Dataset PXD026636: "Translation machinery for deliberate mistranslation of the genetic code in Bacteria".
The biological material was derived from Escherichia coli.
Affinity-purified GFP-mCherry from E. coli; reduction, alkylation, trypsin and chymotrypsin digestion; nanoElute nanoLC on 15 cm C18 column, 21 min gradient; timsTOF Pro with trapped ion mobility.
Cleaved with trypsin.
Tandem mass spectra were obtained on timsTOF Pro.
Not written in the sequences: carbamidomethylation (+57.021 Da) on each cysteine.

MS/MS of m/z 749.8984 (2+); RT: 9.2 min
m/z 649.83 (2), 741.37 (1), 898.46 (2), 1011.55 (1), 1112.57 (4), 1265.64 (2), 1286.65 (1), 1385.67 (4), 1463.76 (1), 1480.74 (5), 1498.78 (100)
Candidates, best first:
- LSGETLEHAVEVSK (fairly high, 90%)
Modified residues: none
Monoisotopic mass: 1497.7675 Da
Precursor mass error: +9.8 ppm
Explained intensity: 91%
Bonds covered: 5 of 13
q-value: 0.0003
Organism: Escherichia coli
Neutral mass: 1497.782 Da
Peak labels: {"y8": 898.46, "y9 +L": 1011.55, "y12²⁺ +GET": 649.83, "y13 +S": 1385.67, "b12": 1265.64, "parent-NH3²⁺": 741.37, "parent": 1498.78}